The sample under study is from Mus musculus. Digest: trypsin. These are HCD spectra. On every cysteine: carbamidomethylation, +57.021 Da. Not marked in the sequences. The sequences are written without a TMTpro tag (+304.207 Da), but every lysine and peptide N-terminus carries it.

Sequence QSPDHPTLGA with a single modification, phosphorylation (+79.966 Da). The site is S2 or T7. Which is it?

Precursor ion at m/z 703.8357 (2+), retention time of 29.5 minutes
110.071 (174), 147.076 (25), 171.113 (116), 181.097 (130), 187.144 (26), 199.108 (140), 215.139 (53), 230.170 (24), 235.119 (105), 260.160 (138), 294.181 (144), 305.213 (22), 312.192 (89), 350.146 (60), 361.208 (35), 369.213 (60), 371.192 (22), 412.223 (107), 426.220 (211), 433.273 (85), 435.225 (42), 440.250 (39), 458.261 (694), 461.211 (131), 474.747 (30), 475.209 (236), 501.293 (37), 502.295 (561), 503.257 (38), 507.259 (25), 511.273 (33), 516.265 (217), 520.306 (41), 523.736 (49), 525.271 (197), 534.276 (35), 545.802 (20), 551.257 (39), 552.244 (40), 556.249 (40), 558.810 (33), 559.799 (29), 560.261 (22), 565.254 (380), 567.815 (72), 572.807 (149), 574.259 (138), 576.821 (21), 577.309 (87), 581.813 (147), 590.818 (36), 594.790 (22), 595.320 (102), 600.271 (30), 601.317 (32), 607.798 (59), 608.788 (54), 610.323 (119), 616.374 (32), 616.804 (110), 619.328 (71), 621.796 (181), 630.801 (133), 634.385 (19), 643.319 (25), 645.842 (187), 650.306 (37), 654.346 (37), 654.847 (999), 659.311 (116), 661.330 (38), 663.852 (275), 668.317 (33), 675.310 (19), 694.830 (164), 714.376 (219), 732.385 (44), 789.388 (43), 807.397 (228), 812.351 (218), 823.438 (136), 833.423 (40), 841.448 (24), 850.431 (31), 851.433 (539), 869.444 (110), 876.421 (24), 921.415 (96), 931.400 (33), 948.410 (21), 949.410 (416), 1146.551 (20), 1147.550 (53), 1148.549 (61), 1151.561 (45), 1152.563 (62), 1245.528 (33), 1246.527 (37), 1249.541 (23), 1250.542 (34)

S2 is the modified position, so the peptide reads QS[Phospho]PDHPTLGA. S2 accounts for y5 at 458.261, b5²⁺ at 475.209 and b5 at 949.410, which T7 cannot do.

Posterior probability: 0.99
Ion assignments: y2 at 147.076, y3 at 260.160, y4 at 361.208, y5 at 458.261, y6 at 595.320, y8 at 807.397, b1 at 433.273, b2 at 600.271, b4 at 812.351, b5 at 949.410, b5²⁺ at 475.209, b6²⁺ at 523.736, b7²⁺ at 574.259, b8²⁺ at 630.801, b9²⁺ at 659.311, y5-H2O at 440.250, y6-H2O at 577.309, y8-H2O at 789.388, y9-H3PO4 at 876.421, b2-H3PO4 at 502.295, b4-H3PO4 at 714.376, b5-H3PO4 at 851.433, b5-H2O at 931.400, b5-H3PO4²⁺ at 426.220, b6-H3PO4²⁺ at 474.747, b7-H3PO4²⁺ at 525.271, b7-H2O²⁺ at 565.254, b8-H3PO4²⁺ at 581.813, b8-H2O²⁺ at 621.796, b9-H3PO4²⁺ at 610.323, b9-H2O²⁺ at 650.306, a5 at 921.415, precursor-H3PO4²⁺ at 654.847, precursor-H2O²⁺ at 694.830, internal LG at 171.113, internal PT-H2O at 181.097, internal TL-CO at 187.144, internal PT at 199.108, internal TL at 215.139, internal HP at 235.119, internal PTL-H2O at 294.181, internal PTL at 312.192, internal PDH at 350.146, internal PTLG at 369.213, internal PDHPTL at 661.330, imm H at 110.071, tag ion at 305.213